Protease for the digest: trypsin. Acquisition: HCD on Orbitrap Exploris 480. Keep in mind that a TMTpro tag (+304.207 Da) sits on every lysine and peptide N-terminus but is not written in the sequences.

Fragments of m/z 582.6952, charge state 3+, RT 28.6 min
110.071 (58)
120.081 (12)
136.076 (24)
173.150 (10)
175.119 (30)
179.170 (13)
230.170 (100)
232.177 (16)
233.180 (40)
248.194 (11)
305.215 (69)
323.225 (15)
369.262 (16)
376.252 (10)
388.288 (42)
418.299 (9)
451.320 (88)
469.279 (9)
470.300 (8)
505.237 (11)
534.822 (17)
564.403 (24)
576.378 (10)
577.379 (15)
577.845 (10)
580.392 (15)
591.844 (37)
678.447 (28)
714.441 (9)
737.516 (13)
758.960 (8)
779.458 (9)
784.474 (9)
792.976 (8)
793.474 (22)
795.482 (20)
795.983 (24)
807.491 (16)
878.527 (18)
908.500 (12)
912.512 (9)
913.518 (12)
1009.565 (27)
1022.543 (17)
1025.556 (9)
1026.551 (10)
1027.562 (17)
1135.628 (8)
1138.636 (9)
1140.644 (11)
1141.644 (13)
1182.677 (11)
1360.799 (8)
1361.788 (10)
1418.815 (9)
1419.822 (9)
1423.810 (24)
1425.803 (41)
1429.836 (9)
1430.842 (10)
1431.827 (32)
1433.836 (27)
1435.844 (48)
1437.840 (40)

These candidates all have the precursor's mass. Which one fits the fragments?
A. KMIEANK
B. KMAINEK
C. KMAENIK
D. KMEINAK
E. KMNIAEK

C

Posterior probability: 0.99
Labelled peaks:
y1 +K: 451.320
y2 +I: 564.403
y3 +N: 678.447
y4 +E: 807.491
y5 +A: 878.527
y6 +M: 1009.565
b1 +K: 737.516
b1^2: 369.262
b3^2 +MA: 470.300
b4^2 +E: 534.822
b5 +N: 1182.677
b5^2: 591.844
tag ion: 305.215